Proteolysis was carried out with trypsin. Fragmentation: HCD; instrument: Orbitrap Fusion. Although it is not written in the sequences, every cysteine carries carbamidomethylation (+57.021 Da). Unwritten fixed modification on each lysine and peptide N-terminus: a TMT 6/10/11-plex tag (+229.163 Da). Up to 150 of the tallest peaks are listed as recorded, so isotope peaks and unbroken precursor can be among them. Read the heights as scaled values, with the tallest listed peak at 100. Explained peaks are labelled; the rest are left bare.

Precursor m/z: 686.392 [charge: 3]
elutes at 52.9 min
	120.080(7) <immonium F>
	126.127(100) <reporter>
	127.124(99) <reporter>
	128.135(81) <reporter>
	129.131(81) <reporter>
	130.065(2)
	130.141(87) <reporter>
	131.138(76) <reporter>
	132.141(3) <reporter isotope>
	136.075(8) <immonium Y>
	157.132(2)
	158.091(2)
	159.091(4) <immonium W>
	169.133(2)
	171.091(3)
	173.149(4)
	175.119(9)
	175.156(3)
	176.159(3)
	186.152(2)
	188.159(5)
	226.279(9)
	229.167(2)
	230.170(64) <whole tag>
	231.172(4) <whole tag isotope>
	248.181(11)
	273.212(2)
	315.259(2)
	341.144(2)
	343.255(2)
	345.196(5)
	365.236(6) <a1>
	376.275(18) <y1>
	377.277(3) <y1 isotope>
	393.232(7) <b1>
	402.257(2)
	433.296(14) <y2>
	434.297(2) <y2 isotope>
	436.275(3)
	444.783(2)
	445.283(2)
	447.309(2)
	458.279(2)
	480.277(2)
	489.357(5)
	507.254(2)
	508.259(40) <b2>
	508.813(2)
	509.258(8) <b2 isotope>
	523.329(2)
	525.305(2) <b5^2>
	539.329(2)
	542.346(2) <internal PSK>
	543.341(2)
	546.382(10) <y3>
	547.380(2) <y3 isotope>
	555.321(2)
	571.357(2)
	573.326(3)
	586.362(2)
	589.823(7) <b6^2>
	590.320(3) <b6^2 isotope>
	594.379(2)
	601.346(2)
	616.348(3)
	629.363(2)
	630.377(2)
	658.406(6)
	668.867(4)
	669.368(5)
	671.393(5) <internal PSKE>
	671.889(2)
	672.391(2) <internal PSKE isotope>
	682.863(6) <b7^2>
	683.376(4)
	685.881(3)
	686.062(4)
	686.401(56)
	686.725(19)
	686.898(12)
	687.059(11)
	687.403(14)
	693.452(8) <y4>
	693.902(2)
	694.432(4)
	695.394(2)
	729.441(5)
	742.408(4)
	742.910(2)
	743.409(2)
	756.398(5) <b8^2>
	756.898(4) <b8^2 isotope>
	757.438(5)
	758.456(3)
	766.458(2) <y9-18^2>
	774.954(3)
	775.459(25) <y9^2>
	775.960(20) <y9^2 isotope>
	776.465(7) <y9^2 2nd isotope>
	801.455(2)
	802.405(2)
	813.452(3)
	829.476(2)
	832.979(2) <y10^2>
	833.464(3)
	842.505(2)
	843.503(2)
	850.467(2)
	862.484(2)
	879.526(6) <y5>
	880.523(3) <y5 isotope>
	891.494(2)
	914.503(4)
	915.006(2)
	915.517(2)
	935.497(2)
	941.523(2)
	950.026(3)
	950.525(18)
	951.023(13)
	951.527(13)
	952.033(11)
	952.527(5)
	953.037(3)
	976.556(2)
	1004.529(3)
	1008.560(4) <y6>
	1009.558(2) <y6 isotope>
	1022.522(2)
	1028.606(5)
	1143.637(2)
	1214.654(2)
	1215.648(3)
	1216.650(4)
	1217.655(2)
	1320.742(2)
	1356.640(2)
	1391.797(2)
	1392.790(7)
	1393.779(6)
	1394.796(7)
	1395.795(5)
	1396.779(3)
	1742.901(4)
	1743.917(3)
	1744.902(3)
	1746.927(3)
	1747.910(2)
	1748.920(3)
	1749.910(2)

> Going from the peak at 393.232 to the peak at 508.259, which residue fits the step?
The gap is 115.027, which matches aspartate (D), residue mass 115.027.

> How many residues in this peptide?
Number of residues: 11.

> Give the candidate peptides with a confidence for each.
{"YDPSKEWFLGK": 0.99}

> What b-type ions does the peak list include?
b1, b2, b5, b6, b7 and b8.